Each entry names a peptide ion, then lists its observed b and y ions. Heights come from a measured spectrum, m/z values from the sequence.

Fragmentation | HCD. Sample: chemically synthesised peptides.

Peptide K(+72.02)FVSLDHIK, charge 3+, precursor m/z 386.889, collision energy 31
147.113	100	y1
199.132	8	y3 2+
256.645	7	y4 2+
260.197	30	y2
313.187	4	y5 2+
324.192	1	b5 2+
348.192	41	b2
356.703	11	y6 2+
397.256	21	y3
406.237	10	y7 2+
447.260	25	b3
450.235	5	b7 2+
479.771	5	y8 2+
512.283	42	y4
534.292	9	b4
625.367	19	y5
712.399	56	y6
762.403	1	b6
811.467	6	y7
899.462	1	b7

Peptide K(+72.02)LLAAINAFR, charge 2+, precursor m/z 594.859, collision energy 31
175.119	45	y1
314.207	47	b2
322.187	8	y2
393.224	5	y3
427.292	27	b3
438.259	4	y8 2+
494.801	1	y9 2+
498.329	6	b4
507.267	38	y4
569.366	3	b5
620.352	15	y5
682.450	1	b6
691.389	36	y6
762.426	75	y7
875.510	100	y8
988.594	16	y9

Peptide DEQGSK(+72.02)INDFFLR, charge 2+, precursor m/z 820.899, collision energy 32
175.119	70	y1
245.077	22	b2
288.203	15	y2
373.135	17	b3
430.157	15	b4
435.271	8	y3
517.189	14	b5
582.340	34	y4
677.302	3	b11 2+
697.367	13	y5
698.865	1	y11 2+
733.844	7	b12 2+
763.386	8	y12 2+
811.410	100	y6
830.389	2	b7
924.494	41	y7
944.432	1	b8
1124.610	35	y8
1211.642	16	y9
1268.663	35	y10
1396.722	6	y11

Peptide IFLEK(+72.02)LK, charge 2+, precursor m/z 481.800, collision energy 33
147.113	21	y1
260.197	53	y2
261.160	32	b2
374.244	2	b3
460.313	35	y3
503.286	2	b4
589.356	39	y4
702.440	100	y5
849.508	61	y6

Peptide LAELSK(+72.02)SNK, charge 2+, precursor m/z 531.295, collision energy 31
147.113	27	y1
185.128	100	b2
261.156	13	y2
314.171	38	b3
318.172	6	y5 2+
348.188	33	y3
374.714	3	y6 2+
427.255	2	b4
458.243	1	b8 2+
474.753	1	y8 2+
548.304	20	y4
635.336	65	y5
714.403	2	b6
748.420	54	y6
801.435	5	b7
877.463	84	y7
948.500	56	y8

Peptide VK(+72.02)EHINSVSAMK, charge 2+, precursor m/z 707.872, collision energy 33
147.113	68	y1
278.153	53	y2
300.192	72	b2
349.190	31	y3
429.234	41	b3
436.222	54	y4
440.730	16	b7 2+
493.758	26	y9 2+
533.780	19	b9 2+
566.293	44	b4
622.323	22	y6
658.337	59	y11 2+
679.377	30	b5
736.366	56	y7
793.420	27	b6
849.450	54	y8
880.452	41	b7
979.521	32	b8
986.509	100	y9
1066.553	15	b9
1115.551	93	y10
1137.590	39	b10
1268.630	17	b11

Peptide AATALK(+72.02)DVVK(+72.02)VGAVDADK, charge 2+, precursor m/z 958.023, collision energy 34
143.081	8	b2
147.113	27	y1
244.129	30	b3
262.140	16	y2
315.166	38	b4
333.177	33	y3
428.250	31	b5
448.204	42	y4
547.272	21	y5
571.327	22	b10 2+
618.309	17	y6
628.366	6	b6
675.331	100	y7
743.393	13	b7
774.399	61	y8
842.462	12	b8
941.530	14	b9
974.515	58	y9
1073.584	55	y10
1172.652	31	y11
1287.679	78	y12
1487.795	42	y13
1600.879	13	y14

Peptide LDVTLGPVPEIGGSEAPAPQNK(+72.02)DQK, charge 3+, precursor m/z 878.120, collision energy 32
147.113	10	y1
229.118	14	b2
275.171	16	y2
328.187	8	b3
390.198	7	y3
416.712	1	y6 2+
429.234	18	b4
465.238	45	y7 2+
500.757	7	y8 2+
542.318	17	b5
549.283	39	y9 2+
584.801	8	y10 2+
590.314	5	y4
599.340	7	b6
696.393	5	b7
704.357	15	y5
795.461	19	b8
806.402	3	y15 2+
832.416	5	y6
870.924	1	y16 2+
892.514	1	b9
919.450	32	y17 2+
929.469	82	y7
1000.506	10	y8
1017.511	1	y19 2+
1021.556	5	b10
1046.021	2	y20 2+
1097.559	100	y9
1102.563	1	y21 2+
1134.641	2	b11
1153.087	2	y22 2+
1168.596	8	y10
1179.595	1	b23 2+
1248.683	1	b13
1260.135	1	y24 2+
1297.638	3	y11
1335.715	1	b14
1384.670	2	y12
1441.692	5	y13
1464.758	1	b15
1498.713	6	y14
1535.795	2	b16
1703.885	1	b18
1740.840	1	y16
1837.893	1	y17

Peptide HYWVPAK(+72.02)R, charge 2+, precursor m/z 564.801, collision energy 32
175.119	25	y1
272.166	3	y4 2+
301.130	94	b2
375.235	2	y2
487.209	13	b3
496.272	1	y7 2+
543.325	51	y4
586.277	15	b4
642.393	35	y5
828.473	100	y6
991.536	41	y7

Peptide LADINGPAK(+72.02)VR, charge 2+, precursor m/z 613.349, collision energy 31
175.119	45	y1
185.128	34	b2
274.187	11	y2
300.155	97	b3
321.700	1	y5 2+
350.211	6	y6 2+
413.239	5	b4
463.775	1	y8 2+
474.303	5	y3
527.282	1	b5
545.341	4	y4
584.304	3	b6
642.393	35	y5
699.415	72	y6
813.458	100	y7
926.542	19	y8
1041.569	30	y9
1112.606	10	y10

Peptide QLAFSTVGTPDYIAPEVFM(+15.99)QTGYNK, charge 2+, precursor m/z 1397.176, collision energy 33
147.113	28	y1
242.150	54	b2
313.187	100	b3
481.241	58	y4
582.288	46	y5
710.347	41	y6
1329.614	70	y11
1400.651	46	y12

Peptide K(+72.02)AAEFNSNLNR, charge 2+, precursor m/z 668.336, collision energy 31
175.119	14	y1
272.160	68	b2
289.162	10	y2
343.198	50	b3
402.246	6	y3
432.720	3	y7 2+
472.240	11	b4
497.241	1	y8 2+
516.289	9	y4
524.259	1	b9 2+
568.278	1	y10 2+
603.321	15	y5
717.364	27	y6
733.352	1	b6
820.384	1	b7
864.432	62	y7
993.475	43	y8
1064.512	100	y9
1135.549	36	y10